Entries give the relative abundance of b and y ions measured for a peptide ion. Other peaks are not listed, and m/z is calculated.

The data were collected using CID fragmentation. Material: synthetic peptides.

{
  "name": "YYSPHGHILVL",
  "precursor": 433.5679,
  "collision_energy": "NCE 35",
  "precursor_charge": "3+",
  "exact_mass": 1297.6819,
  "peak_list": [[132.102, 40, "y(1)"], [231.170, 80, "y(2)"], [327.134, 20, "b(2)"], [414.166, 90, "b(3)"], [421.683, 20, "b(7)++"], [478.225, 30, "b(8)++"], [486.785, 70, "y(9)++"], [534.767, 310, "b(9)++"], [568.317, 50, "y(10)++"], [584.301, 1000, "b(10)++"]]
}

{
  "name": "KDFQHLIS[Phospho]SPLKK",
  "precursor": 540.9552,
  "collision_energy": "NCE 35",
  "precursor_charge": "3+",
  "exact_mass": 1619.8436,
  "peak_list": [[194.650, 20, "y(3)++"], [243.176, 90, "y(4)++"], [244.129, 100, "b(2)"], [260.132, 50, "b(4)++"], [275.208, 70, "y(2)"], [286.692, 20, "y(5)++"], [328.661, 250, "b(5)++"], [370.191, 30, "y(6)++"], [385.203, 600, "b(6)++"], [388.292, 60, "y(3)"], [391.198, 60, "b(3)"], [426.733, 170, "y(7)++"], [441.745, 650, "b(7)++"], [483.275, 290, "y(8)++"], [485.345, 550, "y(4)"], [519.256, 280, "b(4)"], [525.244, 160, "b(8)++"], [551.805, 80, "y(9)++"], [568.760, 70, "b(9)++"], [615.834, 70, "y(10)++"], [617.287, 80, "b(10)++"], [656.315, 340, "b(5)"], [673.829, 180, "b(11)++"], [689.368, 350, "y(11)++"], [737.876, 300, "b(12)++"], [739.375, 390, "y(6)"], [746.882, 1000, "y(12)++"], [769.399, 110, "b(6)"], [852.459, 370, "y(7)"], [882.483, 80, "b(7)"], [965.543, 40, "y(8)"], [1102.602, 10, "y(9)"]]
}

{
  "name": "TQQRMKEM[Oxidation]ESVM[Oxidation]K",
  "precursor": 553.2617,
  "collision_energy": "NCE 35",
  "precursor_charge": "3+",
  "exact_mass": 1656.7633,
  "peak_list": [[230.114, 364, "b(2)"], [294.148, 182, "y(2)"], [387.208, 91, "b(6)++"], [451.729, 455, "b(7)++"], [480.249, 364, "y(4)"], [507.236, 91, "y(8)++"], [514.273, 364, "b(4)"], [589.768, 182, "b(9)++"], [609.291, 182, "y(5)"], [633.284, 91, "b(10)++"], [645.314, 182, "b(5)"], [650.807, 182, "y(10)++"], [682.818, 1000, "b(11)++"], [714.836, 909, "y(11)++"], [756.327, 636, "y(6)"], [773.409, 273, "b(6)"], [885.369, 182, "y(7)"]]
}

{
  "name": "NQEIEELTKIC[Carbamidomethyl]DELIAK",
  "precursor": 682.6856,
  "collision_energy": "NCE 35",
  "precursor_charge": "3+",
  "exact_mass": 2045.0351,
  "peak_list": [[243.109, 60, "b(2)"], [372.151, 50, "b(3)"], [424.713, 20, "y(7)++"], [481.255, 20, "y(8)++"], [485.235, 20, "b(4)"], [543.277, 20, "b(9)++"], [545.302, 60, "y(9)++"], [573.361, 50, "y(5)"], [595.826, 80, "y(10)++"], [599.819, 30, "b(10)++"], [614.278, 20, "b(5)"], [652.368, 70, "y(11)++"], [688.388, 20, "y(6)"], [716.889, 90, "y(12)++"], [737.348, 10, "b(12)++"], [743.321, 10, "b(6)"], [781.411, 320, "y(13)++"], [837.953, 220, "y(14)++"], [848.418, 80, "y(7)"], [856.405, 10, "b(7)"], [858.411, 20, "b(14)++"], [902.474, 1000, "y(15)++"], [914.953, 10, "b(15)++"], [950.472, 20, "b(16)++"], [957.452, 40, "b(8)"], [961.502, 40, "y(8)"], [966.503, 10, "y(16)++"], [1085.547, 10, "b(9)"]]
}

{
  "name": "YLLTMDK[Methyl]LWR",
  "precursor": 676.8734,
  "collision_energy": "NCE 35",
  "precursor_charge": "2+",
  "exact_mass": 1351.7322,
  "peak_list": [[277.155, 250, "b(2)"], [361.198, 70, "y(2)"], [390.239, 60, "b(3)"], [431.734, 40, "y(6)++"], [474.282, 120, "y(3)"], [482.258, 300, "y(7)++"], [491.286, 60, "b(4)"], [496.778, 20, "b(8)++"], [538.800, 930, "y(8)++"], [589.818, 20, "b(9)++"], [595.342, 310, "y(9)++"], [616.393, 1000, "y(4)"], [622.327, 20, "b(5)"], [731.420, 210, "y(5)"], [737.354, 190, "b(6)"], [862.460, 280, "y(6)"], [879.464, 20, "b(7)"], [963.508, 460, "y(7)"], [992.549, 100, "b(8)"], [1076.592, 400, "y(8)"], [1178.628, 180, "b(9)"]]
}

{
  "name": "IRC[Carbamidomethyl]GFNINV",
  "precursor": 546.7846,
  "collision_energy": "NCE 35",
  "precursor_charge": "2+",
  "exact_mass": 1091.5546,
  "peak_list": [[232.129, 220, "y(2)"], [270.192, 80, "b(2)"], [345.213, 40, "y(3)"], [374.682, 20, "b(6)++"], [430.223, 20, "b(3)"], [431.224, 130, "b(7)++"], [459.256, 40, "y(4)"], [487.245, 10, "b(4)"], [488.245, 1000, "b(8)++"], [490.243, 30, "y(8)++"], [606.325, 10, "y(5)"], [634.313, 100, "b(5)"], [748.356, 100, "b(6)"], [823.377, 110, "y(7)"], [861.440, 540, "b(7)"], [975.483, 20, "b(8)"]]
}

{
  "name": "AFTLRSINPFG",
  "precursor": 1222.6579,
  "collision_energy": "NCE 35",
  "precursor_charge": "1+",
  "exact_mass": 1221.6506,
  "peak_list": [[434.203, 20, "y(4)"], [589.346, 310, "b(5)"], [634.320, 20, "y(6)"], [676.378, 150, "b(6)"], [789.462, 110, "b(7)"], [790.421, 110, "y(7)"], [903.505, 1000, "y(8)"], [1000.557, 50, "b(9)"], [1004.552, 140, "y(9)"], [1147.626, 240, "b(10)"], [1151.621, 40, "y(10)"]]
}

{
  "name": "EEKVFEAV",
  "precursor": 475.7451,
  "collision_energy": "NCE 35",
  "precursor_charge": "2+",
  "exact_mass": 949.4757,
  "peak_list": [[189.123, 1000, "y(2)"], [259.092, 37, "b(2)"], [318.166, 407, "y(3)"], [417.206, 407, "b(7)++"], [465.234, 481, "y(4)"], [486.256, 37, "b(4)"], [564.303, 111, "y(5)"], [633.324, 74, "b(5)"], [692.398, 185, "y(6)"], [762.367, 148, "b(6)"], [833.404, 333, "b(7)"]]
}

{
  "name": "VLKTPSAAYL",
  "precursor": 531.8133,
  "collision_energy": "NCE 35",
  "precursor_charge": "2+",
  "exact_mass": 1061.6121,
  "peak_list": [[213.160, 200, "b(2)"], [270.181, 20, "b(5)++"], [295.165, 390, "y(2)"], [313.697, 20, "b(6)++"], [341.255, 60, "b(3)"], [366.202, 40, "y(3)"], [384.734, 70, "b(8)++"], [425.737, 40, "y(8)++"], [437.239, 30, "y(4)"], [442.302, 90, "b(4)"], [466.266, 610, "b(9)++"], [482.279, 60, "y(9)++"], [524.271, 40, "y(5)"], [539.355, 20, "b(5)"], [621.324, 130, "y(6)"], [626.387, 30, "b(6)"], [697.424, 60, "b(7)"], [722.372, 200, "y(7)"], [768.461, 640, "b(8)"], [850.467, 1000, "y(8)"], [931.525, 150, "b(9)"], [963.551, 60, "y(9)"]]
}

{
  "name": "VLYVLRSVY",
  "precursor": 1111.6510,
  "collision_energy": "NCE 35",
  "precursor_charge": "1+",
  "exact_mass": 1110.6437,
  "peak_list": [[376.223, 390, "b(3)"], [475.292, 250, "b(4)"], [524.283, 110, "y(4)"], [588.376, 180, "b(5)"], [637.367, 130, "y(5)"], [736.435, 120, "y(6)"], [744.477, 1000, "b(6)"], [831.509, 640, "b(7)"], [899.499, 90, "y(7)"], [930.577, 950, "b(8)"], [1012.583, 40, "y(8)"]]
}